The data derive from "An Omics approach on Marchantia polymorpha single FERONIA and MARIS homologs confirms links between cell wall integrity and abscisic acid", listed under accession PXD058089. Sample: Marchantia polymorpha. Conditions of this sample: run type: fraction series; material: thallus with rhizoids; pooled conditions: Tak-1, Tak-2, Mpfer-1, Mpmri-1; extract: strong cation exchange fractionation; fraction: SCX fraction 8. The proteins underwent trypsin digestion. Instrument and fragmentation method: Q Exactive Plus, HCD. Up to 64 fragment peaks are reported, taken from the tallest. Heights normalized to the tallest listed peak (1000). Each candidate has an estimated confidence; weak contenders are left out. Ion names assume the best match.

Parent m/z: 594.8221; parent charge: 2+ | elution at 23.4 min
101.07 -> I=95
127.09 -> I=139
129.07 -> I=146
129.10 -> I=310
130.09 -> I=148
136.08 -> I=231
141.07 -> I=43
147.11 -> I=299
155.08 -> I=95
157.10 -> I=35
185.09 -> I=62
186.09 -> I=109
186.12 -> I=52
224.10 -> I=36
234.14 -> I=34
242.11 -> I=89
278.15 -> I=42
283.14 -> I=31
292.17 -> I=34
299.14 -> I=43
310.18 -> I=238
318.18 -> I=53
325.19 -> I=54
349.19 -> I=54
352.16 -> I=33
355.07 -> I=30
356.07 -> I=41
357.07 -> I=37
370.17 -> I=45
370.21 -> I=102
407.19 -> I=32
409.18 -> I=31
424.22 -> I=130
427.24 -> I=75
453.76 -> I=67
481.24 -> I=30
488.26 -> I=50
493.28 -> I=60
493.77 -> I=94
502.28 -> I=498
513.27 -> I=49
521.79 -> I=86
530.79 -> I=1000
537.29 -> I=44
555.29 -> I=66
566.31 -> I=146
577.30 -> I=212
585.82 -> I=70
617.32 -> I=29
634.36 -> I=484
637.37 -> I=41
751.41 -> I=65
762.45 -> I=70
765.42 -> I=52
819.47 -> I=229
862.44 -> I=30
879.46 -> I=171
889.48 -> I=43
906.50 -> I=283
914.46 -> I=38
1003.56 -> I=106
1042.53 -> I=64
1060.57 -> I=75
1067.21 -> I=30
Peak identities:
101.07,a2
127.09,int(GP-CO)
129.07,b2
129.10,y1-H2O
130.09,y1-NH3
136.08,imm. Y
147.11,y1
155.08,int(GP)
157.10,int(PS-CO)
185.09,int(PS)
186.09,b3
186.12,int(GK)
224.10,int(GPS-H2O)
242.11,int(GPS)
283.14,b4
292.17,y2-H2O
299.14,int(GPSG)
310.18,y2
325.19,int(PLN)
352.16,b5-H2O
370.17,b5
370.21,int(PSGK)
407.19,y3-NH3
424.22,y3
453.76,y8++
493.28,y9-H2O++
493.77,y9-NH3++
502.28,y9++
521.79,y10-H2O++
530.79,y10++
555.29,b7
566.31,y11++
585.82,prec-H2O++
617.32,y5-NH3
634.36,y5
762.45,y6
765.42,b9
819.47,y7
862.44,b10-NH3
879.46,b10
889.48,y8-NH3
906.50,y8
1003.56,y9
1042.53,b11
1060.57,y10
Hits: {"GAGPSGKPLNYK": "99%"}
Mods: none
Molecular formula: C53H85N15O16
Precursor error: -0.2 ppm
Bond coverage: 10 of 11
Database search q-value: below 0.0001
Precursor neutral mass: 1187.630 Da